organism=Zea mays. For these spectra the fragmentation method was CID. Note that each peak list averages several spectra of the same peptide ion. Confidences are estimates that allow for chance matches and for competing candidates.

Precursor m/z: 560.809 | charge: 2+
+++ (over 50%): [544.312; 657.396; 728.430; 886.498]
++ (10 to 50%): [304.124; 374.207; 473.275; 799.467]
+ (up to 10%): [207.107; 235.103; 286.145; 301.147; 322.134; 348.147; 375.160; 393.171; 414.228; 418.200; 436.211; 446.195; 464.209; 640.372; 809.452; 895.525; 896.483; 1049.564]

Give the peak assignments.
374.207 is y3 | 473.275 is y4 | 544.312 is y5 | 657.396 is y6 | 728.430 is y7 | 799.467 is y8 | 886.498 is y9 | 1049.564 is y10 | 235.103 is b2 | 322.134 is b3 | 393.171 is b4 | 464.209 is b5 | 286.145 is y2-NH3 | 640.372 is y6-NH3 | 304.124 is b3-H2O | 375.160 is b4-H2O | 446.195 is b5-H2O | 207.107 is a2 | 436.211 is a5

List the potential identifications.
  AYSAALAVAQR (0.99)

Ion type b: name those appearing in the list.
b2, b3, b4 and b5.